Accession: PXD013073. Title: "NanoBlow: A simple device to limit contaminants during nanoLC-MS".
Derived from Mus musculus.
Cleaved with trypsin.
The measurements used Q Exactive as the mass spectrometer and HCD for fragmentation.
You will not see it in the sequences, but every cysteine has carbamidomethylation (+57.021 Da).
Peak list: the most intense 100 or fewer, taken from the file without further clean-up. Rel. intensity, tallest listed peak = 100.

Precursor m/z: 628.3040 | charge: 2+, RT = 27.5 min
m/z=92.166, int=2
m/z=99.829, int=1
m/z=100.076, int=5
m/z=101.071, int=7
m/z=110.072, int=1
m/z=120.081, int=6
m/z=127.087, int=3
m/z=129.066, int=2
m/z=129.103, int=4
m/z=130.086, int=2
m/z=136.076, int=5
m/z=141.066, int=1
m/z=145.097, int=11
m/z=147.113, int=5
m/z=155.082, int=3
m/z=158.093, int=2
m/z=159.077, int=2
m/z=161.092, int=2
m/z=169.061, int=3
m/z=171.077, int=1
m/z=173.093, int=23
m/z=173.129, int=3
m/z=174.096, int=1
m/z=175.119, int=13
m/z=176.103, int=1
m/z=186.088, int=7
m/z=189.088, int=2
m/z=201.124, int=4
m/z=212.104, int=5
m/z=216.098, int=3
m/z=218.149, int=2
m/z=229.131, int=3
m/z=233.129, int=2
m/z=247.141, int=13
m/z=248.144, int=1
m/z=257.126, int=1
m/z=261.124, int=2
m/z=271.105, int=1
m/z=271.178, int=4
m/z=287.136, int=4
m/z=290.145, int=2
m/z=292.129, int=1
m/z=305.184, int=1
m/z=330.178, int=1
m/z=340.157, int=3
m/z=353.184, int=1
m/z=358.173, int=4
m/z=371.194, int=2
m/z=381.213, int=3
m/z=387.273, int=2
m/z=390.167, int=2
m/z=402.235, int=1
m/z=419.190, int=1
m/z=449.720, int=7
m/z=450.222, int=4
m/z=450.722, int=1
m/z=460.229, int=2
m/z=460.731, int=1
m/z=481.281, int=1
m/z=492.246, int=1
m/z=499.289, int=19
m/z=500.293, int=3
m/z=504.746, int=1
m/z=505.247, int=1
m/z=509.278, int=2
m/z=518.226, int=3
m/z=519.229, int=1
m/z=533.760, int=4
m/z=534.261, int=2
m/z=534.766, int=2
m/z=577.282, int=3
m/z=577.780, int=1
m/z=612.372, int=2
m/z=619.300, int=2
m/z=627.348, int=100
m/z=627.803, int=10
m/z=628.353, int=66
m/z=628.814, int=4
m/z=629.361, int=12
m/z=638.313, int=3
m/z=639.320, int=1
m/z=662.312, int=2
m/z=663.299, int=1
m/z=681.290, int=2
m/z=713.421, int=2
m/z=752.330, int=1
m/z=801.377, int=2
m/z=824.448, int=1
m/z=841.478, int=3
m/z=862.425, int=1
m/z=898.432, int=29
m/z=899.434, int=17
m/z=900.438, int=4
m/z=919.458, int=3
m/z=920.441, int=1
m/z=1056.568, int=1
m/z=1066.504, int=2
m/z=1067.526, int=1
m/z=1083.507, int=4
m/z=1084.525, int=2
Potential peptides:
1. ATGQPYEQYAK [99%]
Formula: C56H82N14O19; Calculated monoisotopic mass: 1254.5881 Da; Precursor neutral mass: 1254.593 Da; Order not shown by the fragments: A1-T2, G3-Q4
Assignments:
mz,ion
101.071,Q immonium
129.103,y1-H2O
130.086,y1-NH3
136.076,Y immonium
145.097,a2
147.113,y1
155.082,b2-H2O
173.093,b2
174.096,b2 isotope
201.124,y2-NH3
212.104,b3-H2O
218.149,y2
287.136,internal TGQ
330.178,a4
340.157,b4-H2O
358.173,b4
381.213,y3
390.167,internal PYE
449.720,y7++
450.222,y7++ isotope
450.722,y7++ 2nd isotope
492.246,y4-NH3
504.746,y8-H2O++
505.247,y8-H2O++ isotope
509.278,y4
518.226,internal QPYE
519.229,internal QPYE isotope
619.300,prec-H2O++
638.313,y5
639.320,y5 isotope
681.290,internal PYEQY
752.330,internal PYEQYA
801.377,y6
898.432,y7
899.434,y7 isotope
900.438,y7 2nd isotope
1083.507,y9